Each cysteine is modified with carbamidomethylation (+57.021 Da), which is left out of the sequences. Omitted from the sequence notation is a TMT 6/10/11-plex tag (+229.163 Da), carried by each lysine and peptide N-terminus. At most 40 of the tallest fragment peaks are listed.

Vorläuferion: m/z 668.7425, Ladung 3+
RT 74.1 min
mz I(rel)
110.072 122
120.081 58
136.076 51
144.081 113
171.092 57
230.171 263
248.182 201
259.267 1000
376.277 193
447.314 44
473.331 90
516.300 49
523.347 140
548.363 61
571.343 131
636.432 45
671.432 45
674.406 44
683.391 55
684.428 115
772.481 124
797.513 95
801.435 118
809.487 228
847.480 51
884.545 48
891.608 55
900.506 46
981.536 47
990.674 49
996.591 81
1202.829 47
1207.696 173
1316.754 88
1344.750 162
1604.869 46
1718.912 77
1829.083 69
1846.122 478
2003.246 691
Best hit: NINLIIIGN(deam)NYKR
Confidence: uncertain, 55%
Competing matches: n/a
Measured neutral mass: 2003.206 Da
Marked peaks: y4 (809.487), y6 +GN(deam) (981.536), y8 +II (1207.696), b3 +NIN (571.343), b4 +L (684.428), b5 +I (797.513), imm Y (136.076), intact tag (230.171)

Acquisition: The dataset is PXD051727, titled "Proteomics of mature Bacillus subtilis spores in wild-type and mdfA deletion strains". The biological material was derived from Bacillus subtilis PY79. Recorded for this sample: strain: PY79; material: mature spores; extract: high pH reversed-phase peptide fraction; fraction: 7. Protein digestion was performed with trypsin. Instrument = Orbitrap Fusion.